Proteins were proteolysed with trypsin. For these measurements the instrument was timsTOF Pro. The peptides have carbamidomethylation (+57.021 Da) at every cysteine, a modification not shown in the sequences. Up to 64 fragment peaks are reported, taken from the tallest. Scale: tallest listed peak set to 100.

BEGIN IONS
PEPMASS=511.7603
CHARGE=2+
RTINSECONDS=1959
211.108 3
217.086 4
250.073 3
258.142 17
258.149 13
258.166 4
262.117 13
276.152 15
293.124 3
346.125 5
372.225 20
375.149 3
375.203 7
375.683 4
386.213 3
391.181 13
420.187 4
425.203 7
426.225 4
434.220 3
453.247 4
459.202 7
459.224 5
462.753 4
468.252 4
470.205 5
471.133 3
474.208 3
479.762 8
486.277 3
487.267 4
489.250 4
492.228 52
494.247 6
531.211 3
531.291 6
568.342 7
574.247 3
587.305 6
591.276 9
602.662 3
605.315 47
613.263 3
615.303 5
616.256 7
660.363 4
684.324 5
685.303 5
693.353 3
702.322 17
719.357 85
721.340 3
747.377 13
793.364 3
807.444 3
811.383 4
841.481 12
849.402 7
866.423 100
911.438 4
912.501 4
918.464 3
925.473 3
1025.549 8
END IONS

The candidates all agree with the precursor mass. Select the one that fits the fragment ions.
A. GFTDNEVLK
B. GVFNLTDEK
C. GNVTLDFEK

Option B, GVFNLTDEK. Matches among the b and y ions: 0 for A, 7 for B and 3 for C.

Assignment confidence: 99%
Ions assigned:
y2-H2O+	258.142
FN internal	262.117
y2+	276.152
TDE internal	346.125
FNL internal	375.203
y3+	391.181
y7-NH3++	425.203
y4+	492.228
b5+	531.291
y5-H2O+	587.305
y5+	605.315
b6-NH3+	615.303
y6-NH3+	702.322
y6+	719.357
y7-NH3+	849.402
y7+	866.423